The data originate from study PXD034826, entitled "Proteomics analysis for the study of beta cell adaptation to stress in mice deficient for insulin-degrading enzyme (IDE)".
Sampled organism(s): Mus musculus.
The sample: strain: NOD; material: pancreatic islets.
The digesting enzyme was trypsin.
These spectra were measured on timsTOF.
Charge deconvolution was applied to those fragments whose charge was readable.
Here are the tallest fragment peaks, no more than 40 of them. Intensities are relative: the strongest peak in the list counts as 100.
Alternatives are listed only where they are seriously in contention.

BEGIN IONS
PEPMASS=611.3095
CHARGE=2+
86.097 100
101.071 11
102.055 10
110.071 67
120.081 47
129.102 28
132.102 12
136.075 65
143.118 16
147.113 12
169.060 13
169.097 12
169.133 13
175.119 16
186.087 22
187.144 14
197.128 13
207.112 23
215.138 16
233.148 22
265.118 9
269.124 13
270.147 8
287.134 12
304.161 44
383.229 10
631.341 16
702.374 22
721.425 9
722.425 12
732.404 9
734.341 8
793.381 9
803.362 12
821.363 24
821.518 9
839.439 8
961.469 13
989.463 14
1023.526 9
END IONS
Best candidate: DRDVTFSPATI - likely
Labelled peaks: {"132.10": "y1", "233.15": "y2", "734.34": "b6", "821.36": "b7", "989.46": "b9", "215.14": "y2-H2O", "383.23": "y4-H2O", "803.36": "b7-H2O", "793.38": "a7", "961.47": "a9", "86.10": "L/I immonium", "120.08": "F immonium"}